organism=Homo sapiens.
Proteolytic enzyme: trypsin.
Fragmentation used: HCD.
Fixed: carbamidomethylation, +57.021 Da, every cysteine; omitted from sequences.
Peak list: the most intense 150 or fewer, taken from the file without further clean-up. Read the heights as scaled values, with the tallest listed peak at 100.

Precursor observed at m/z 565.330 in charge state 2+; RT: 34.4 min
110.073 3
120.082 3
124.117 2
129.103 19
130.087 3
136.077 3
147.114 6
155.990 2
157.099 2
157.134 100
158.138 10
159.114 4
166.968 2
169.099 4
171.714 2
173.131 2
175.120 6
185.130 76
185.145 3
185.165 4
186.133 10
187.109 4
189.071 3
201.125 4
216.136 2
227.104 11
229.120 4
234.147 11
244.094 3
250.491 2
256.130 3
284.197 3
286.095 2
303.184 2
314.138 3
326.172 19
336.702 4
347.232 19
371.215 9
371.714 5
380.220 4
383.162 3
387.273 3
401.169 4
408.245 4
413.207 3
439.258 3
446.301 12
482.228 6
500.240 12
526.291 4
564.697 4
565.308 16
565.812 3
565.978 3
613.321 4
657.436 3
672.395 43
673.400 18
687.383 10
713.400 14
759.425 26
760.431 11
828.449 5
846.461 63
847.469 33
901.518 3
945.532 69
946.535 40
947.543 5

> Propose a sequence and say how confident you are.
AIVSSPEVISK
Confidence in the match: 0.99

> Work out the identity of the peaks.
147.114  y1 +K
234.147  y2 +S
347.232  y3 +I
446.301  y4 +V
672.395  y6 +PE
336.702  y6++
759.425  y7 +S
380.220  y7++
846.461  y8 +S
945.532  y9 +V
185.130  b2 +AI
284.197  b3 +V
129.103  y1-H2O
130.087  y1-NH3
216.136  y2-H2O
371.215  y7-H2O++
828.449  y8-H2O
157.134  a2
159.114  internal-VS-CO
169.099  internal-VS-H2O
173.131  internal-IS-CO
187.109  internal-VS
201.125  internal-IS
227.104  internal-PE
229.120  internal-EV
314.138  internal-SPE
326.172  internal-PEV
401.169  internal-SSPE
413.207  internal-SPEV
439.258  internal-PEVI
526.291  internal-PEVIS
158.138  a2 isotope
186.133  b2 isotope
371.714  y7-H2O++ isotope
673.400  y6 isotope
760.431  y7 isotope
847.469  y8 isotope
946.535  y9 isotope
947.543  y9 2nd isotope

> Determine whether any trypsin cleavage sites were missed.
No missed sites.

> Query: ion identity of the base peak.
Assignment for m/z 157.134: a2, i.e. the first 2 residues (AI), charge 1+, minus CO.

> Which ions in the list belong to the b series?
b2 and b3.